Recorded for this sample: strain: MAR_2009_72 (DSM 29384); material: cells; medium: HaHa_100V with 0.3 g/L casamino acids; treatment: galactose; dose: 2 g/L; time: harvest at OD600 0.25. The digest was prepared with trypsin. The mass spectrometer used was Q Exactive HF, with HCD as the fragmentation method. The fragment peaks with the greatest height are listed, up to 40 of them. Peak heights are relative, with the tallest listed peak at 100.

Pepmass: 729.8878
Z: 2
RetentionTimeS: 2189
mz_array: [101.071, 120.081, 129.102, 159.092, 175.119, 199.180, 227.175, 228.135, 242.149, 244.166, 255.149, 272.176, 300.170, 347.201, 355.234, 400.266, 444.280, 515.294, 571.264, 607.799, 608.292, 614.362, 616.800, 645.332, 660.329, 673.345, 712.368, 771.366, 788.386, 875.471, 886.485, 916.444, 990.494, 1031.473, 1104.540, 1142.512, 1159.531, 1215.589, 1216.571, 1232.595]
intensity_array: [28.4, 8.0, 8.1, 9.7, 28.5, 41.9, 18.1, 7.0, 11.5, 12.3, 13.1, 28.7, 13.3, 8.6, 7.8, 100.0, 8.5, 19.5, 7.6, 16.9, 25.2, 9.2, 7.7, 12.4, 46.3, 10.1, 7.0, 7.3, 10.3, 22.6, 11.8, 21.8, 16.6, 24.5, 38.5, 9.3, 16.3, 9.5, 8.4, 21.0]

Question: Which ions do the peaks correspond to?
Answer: 400.266 -> y3, 199.180 -> a2, 1104.540 -> y9, 175.119 -> y1, 101.071 -> imm(Q), 608.292 -> y10-NH3^2, 875.471 -> y7, 1232.595 -> y10, 515.294 -> y4, 227.175 -> b2, 607.799 -> y10-H2O^2, 990.494 -> y8, 242.149 -> internal LQ, 673.345 -> y11^2, 614.362 -> y5, 120.081 -> imm(F), 355.234 -> b3, 616.800 -> y10^2

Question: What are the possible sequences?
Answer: ILQNDFNVDPKR
Chance of being right: 99%
Lower-ranked matches: none found

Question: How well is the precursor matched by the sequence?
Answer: The error is -1.1 ppm, given a calculated m/z of 729.8886.

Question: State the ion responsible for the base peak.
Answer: It is y3 at m/z 400.266: the last 3 residues (PKR), charge 1+.

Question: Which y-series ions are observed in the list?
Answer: y1, y3, y4, y5, y7, y8, y9, y10 and y11.